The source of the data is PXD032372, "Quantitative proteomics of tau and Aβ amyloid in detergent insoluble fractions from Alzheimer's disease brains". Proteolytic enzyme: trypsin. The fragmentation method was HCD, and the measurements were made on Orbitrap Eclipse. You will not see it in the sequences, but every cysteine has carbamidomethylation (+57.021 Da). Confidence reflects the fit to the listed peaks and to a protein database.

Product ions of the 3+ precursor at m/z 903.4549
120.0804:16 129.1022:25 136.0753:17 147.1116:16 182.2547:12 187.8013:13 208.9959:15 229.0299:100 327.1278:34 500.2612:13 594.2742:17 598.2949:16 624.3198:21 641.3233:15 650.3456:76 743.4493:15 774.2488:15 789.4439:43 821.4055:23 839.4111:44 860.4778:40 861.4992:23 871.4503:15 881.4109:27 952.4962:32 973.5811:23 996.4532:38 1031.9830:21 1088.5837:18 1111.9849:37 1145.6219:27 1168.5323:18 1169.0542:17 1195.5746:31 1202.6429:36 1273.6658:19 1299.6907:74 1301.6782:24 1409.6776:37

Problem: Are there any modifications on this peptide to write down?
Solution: No.

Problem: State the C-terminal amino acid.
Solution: Lysine, written K.

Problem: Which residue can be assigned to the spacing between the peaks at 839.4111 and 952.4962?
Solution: Observed 113.0851, residue mass 113.0841, matched to leucine or isoleucine (L/I).

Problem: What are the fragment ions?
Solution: y1-H2O = 129.10, y1 = 147.11, b10^2 = 598.29, b5 = 624.32, y13^2 = 650.35, y7 = 789.44, b7-H2O = 821.41, b7 = 839.41, y8 = 860.48, b8 = 952.50, y9 = 973.58, y10 = 1088.58, y11 = 1145.62, b10 = 1195.57, y12 = 1202.64, y13 = 1299.69, b12 = 1409.68

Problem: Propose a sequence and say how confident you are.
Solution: LLHMESQLQDVDPGGDLATVNSQLK (prob. 0.99)